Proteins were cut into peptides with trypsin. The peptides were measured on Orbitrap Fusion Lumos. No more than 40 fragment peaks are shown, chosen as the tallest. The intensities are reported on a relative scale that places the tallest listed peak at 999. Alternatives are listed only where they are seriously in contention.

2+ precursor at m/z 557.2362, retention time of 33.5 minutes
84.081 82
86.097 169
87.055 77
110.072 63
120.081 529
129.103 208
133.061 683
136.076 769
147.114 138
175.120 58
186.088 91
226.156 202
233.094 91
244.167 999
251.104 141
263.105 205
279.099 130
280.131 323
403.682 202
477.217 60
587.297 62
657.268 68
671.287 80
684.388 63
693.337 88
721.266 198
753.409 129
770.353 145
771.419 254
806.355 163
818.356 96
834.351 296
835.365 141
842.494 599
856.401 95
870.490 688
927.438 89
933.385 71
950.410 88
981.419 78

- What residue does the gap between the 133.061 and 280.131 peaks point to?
  The spacing comes out at 147.070. That corresponds to phenylalanine (F), residue mass 147.068.

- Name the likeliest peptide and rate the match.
  YDTM(ox)HGIFN (confident, 99%)

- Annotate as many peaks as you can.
    86.097 immonium L/I
  87.055 immonium N
  110.072 immonium H
  120.081 immonium F
  133.061 y1
  136.076 immonium Y
  251.104 a2
  263.105 y2-17
  279.099 b2
  280.131 y2
  587.297 y5
  657.268 b6-64
  721.266 b6
  770.353 b7-64
  806.355 a7
  818.356 y7-17
  834.351 b7
  933.385 y8-17
  950.410 y8
  981.419 b8

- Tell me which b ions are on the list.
  b2, b6, b7 and b8.